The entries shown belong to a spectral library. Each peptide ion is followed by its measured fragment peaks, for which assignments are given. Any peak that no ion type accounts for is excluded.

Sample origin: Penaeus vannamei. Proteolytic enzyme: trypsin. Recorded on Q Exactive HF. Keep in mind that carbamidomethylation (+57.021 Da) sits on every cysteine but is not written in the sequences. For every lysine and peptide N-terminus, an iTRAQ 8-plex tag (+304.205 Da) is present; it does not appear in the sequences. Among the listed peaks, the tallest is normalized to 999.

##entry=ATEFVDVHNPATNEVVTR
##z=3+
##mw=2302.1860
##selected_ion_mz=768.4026
# Mass  norm. int.  Annotation
110.072  881  H immonium
175.119  153  y1
351.176  112  internal VHN
362.171  54  internal FVD
375.236  58  y3
376.247  176  b1
474.303  81  y4
477.297  42  b2
493.766  49  y9++
602.317  149  b8++
606.339  224  b3
619.318  48  y11++
659.342  195  b9++
717.392  41  y6
753.408  162  b4
818.441  118  y7
852.485  97  b5
889.476  72  y8
956.471  45  b15-NH3++
967.503  662  b6
986.527  999  y9
1066.573  321  b7
1100.571  359  y10
1237.629  80  y11
Estimated confidence: high

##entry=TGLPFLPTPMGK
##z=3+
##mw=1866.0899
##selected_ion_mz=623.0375
# Mass  norm. int.  Annotation
104.053  79  M immonium
368.718  483  y4++
451.315  800  y1
463.280  202  b2
508.338  559  y2
548.371  290  a3
576.364  999  b3
639.379  295  y3
736.432  478  y4
792.494  126  a5
820.485  604  b5
905.579  120  a6
933.569  280  b6
Estimated confidence: high